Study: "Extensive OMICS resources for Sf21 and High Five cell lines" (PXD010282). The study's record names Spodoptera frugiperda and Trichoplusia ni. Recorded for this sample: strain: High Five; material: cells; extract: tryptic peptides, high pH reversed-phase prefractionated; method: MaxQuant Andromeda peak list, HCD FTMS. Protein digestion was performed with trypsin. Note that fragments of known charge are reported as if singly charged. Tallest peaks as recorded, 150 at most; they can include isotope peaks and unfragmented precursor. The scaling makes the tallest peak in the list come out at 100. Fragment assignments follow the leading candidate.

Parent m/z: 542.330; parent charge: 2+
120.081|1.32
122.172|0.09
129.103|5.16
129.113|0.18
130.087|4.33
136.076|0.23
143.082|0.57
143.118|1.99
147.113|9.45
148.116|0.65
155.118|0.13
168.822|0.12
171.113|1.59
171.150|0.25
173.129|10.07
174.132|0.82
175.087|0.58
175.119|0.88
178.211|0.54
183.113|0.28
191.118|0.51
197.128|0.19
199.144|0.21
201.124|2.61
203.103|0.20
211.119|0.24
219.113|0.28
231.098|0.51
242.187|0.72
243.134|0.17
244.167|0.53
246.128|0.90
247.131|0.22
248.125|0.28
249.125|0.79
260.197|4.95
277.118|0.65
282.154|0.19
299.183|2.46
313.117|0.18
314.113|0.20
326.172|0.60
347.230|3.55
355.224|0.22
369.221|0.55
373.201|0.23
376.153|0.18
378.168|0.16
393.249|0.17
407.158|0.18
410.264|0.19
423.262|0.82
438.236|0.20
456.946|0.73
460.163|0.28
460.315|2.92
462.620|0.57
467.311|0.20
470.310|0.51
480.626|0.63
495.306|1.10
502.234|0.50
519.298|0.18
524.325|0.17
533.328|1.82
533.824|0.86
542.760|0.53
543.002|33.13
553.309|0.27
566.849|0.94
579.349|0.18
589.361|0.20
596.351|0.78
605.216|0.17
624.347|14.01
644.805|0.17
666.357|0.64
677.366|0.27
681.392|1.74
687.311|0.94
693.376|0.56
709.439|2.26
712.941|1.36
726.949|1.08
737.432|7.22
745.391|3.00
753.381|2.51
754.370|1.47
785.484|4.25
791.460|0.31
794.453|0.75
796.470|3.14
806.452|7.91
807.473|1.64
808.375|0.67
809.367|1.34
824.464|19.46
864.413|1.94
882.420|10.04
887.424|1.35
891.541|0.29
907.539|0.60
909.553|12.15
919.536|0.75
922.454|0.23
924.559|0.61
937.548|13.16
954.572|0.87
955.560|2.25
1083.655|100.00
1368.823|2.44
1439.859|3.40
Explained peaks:
| m/z | ion |
|---|---|
| 129.10 | y(1)-H2O |
| 129.11 | Imm-R |
| 130.09 | y(1)-NH3 |
| 143.08 | b(2) |
| 147.11 | y(1) |
| 148.12 | y(1) M+1 |
| 242.19 | y(2)-H2O |
| 260.20 | y(2) |
| 282.15 | b(3)-NH3 |
| 299.18 | b(3) |
| 326.17 | int PVE |
| 347.23 | y(3) |
| 369.22 | b(7)^2 |
| 460.32 | y(4) |
| 467.31 | a(5) |
| 495.31 | b(5) |
| 533.33 | prec-H2O^2 |
| 589.36 | y(5) |
| 596.35 | a(6) |
| 624.35 | b(6) |
| 709.44 | a(7) |
| 737.43 | b(7) |
| 785.48 | y(7) |
| 796.47 | a(8) |
| 806.45 | b(8)-H2O |
| 824.46 | b(8) |
| 909.55 | a(9) |
| 919.54 | b(9)-H2O |
| 924.56 | y(8)-NH3 |
| 937.55 | b(9) |
| 1083.66 | prec |
Candidate sequences:
1. AARPVEISLK | 0.99
PTMs: none
Molecular formula: C48H86N14O14
Theoretical neutral mass: 1082.6448 Da
Explained intensity: 67%
Cleavages seen: 7 of 9
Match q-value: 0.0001
Observed mass: 1082.645 Da
Order not fixed by the main ion series: P4-V5